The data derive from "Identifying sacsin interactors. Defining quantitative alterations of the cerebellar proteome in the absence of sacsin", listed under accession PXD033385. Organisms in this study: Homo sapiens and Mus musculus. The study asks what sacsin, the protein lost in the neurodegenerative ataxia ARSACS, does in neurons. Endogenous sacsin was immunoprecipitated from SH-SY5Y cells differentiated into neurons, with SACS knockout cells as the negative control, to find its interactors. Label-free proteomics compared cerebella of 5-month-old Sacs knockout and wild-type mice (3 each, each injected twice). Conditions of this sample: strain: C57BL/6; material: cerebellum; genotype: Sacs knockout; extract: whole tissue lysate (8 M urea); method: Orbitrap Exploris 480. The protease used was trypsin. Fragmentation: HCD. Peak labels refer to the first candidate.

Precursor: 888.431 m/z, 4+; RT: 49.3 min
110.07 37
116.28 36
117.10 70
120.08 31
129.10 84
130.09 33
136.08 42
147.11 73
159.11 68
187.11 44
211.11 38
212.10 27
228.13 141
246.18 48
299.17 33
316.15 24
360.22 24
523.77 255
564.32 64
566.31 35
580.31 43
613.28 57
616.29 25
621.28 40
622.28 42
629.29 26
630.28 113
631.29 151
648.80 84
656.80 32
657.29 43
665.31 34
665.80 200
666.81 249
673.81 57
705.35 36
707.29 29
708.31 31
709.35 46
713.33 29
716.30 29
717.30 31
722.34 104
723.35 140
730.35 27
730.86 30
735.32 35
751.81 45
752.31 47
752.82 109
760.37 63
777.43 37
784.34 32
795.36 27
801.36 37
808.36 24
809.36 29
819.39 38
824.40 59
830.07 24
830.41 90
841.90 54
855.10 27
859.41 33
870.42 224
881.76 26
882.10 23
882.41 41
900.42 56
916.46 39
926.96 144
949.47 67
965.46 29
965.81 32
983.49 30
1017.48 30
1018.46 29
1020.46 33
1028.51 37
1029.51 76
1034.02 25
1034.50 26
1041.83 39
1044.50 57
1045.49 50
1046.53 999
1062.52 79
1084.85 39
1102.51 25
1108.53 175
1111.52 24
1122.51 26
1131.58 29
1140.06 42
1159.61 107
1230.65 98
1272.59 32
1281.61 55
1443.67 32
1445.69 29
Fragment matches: y16++ at 870.42; y31+++ at 1108.53; y17++ at 926.96; b2+ at 228.13; y1-H2O+ at 129.10; y1+ at 147.11; y14++ at 760.37; y24++ at 1281.61; y15++ at 841.90; y2+ at 246.18; b6+ at 657.29; y21++ at 1140.06; immonium Y at 136.08; y30+++ at 1084.85; y26+++ at 916.46; y29+++ at 1041.83; b2-NH3+ at 211.11; y10++ at 566.31; y1-NH3+ at 130.09; b3+ at 299.17; b12+ at 1272.59; immonium F at 120.08; y18++ at 983.49; b27-NH3++ at 1445.69; y27+++ at 965.46; a6+ at 629.29; b31+++ at 1102.51; y19++ at 1034.02
Matches: {"VQAENDFGKGPEPDTIIGYSGEDYPRAAPTEVK": 0.99}
Mods: none
Formula: C156H236N40O55
Monoisotopic mass: 3549.6900 Da
Share of listed intensity explained: 25%
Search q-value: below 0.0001
Observed mass: 3549.695 Da
Order not fixed by the main ion series: V1-Q2, N5-D6, G8-K9, G10-E12, P13-D14, S20-D23, Y24-E31